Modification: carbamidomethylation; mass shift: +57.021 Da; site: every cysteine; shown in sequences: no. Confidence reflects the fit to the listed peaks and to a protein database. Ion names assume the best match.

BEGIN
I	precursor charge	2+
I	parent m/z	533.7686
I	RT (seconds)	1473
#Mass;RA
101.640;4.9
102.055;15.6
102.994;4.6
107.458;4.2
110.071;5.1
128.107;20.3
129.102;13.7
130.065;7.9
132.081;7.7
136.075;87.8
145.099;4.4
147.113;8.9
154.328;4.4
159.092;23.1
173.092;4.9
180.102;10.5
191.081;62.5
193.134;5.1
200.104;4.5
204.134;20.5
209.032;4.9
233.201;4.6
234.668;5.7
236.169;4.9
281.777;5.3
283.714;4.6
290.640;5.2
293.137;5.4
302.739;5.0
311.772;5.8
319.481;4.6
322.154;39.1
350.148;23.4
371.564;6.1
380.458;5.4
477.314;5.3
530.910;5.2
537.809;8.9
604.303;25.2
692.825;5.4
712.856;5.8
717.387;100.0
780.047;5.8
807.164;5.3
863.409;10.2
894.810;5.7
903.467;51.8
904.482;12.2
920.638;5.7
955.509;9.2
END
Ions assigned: immonium E 102.055, y(1)-H2O 129.102, immonium Y 136.075, y(1) 147.113, immonium W 159.092, y(2) 204.134, a(2) 322.154, b(2) 350.148, y(5) 604.303, y(6) 717.387, b(6) 863.409, y(7) 903.467
Candidate: YWLERDGK - 0.98
Mods: none | Formula: C49H71N13O14 | Error: -1.6 ppm | Matched intensity: 59% | Bonds covered: 5 of 7 | Species: Homo sapiens | Stretches of unproven order: E4-D6

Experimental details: In terms of species, the sample is from Homo sapiens. Cleavage enzyme: trypsin. Dissociation method: HCD.